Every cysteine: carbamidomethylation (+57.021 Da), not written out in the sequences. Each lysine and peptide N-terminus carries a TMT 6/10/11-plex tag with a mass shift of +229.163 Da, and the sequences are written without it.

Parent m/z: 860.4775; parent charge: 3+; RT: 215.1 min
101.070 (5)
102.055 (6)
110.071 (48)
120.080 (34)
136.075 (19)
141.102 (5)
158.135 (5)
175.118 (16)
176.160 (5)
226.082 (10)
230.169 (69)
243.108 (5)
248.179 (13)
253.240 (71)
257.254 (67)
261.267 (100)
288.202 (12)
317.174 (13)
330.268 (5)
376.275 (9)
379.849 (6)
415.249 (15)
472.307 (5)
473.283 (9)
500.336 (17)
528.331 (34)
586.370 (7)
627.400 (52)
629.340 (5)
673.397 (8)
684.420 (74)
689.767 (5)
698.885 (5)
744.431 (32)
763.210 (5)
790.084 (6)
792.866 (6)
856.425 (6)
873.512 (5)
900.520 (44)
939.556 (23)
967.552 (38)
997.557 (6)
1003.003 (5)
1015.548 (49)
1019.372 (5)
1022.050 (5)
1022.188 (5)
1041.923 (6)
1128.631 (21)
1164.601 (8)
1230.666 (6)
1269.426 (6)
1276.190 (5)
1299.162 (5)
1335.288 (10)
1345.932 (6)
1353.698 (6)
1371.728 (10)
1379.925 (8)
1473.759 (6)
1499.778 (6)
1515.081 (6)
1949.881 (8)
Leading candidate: ANIVGPWIENQLDGVASIGVAAR, 99%
PTMs: only the fixed ones
Monoisotopic mass: 2578.4070 Da
Precursor mass error: +1.4 ppm
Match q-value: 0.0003
Protein match: Actinin alpha (MGAL_10B074205, A0A8B6H3U1)
Location: 448-470
Observed mass: 2578.411 Da
Annotated peaks: b5 684.420, whole tag 230.169, b4 627.400, y11 1015.548, y10 900.520, b7 967.552, b3 528.331, y8 744.431, a7 939.556, y12 1128.631, a3 500.336, y1 175.118, b2 415.249, y5 473.283, y7 673.397, y6 586.370, y15 1499.778, E immonium 102.055, y14-NH3 1353.698, Q immonium 101.070

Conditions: Sample source (organism): Mytilus galloprovincialis. Experimental condition: run type: fraction series; material: gills; mixed conditions: control, solvent control (acetone) and TDCPP 10 µg/L at 7 and 28 days; extract: high pH reversed-phase peptide fraction; fraction: fraction 8. Proteolytic enzyme: trypsin. Acquisition was done on LTQ Orbitrap Elite.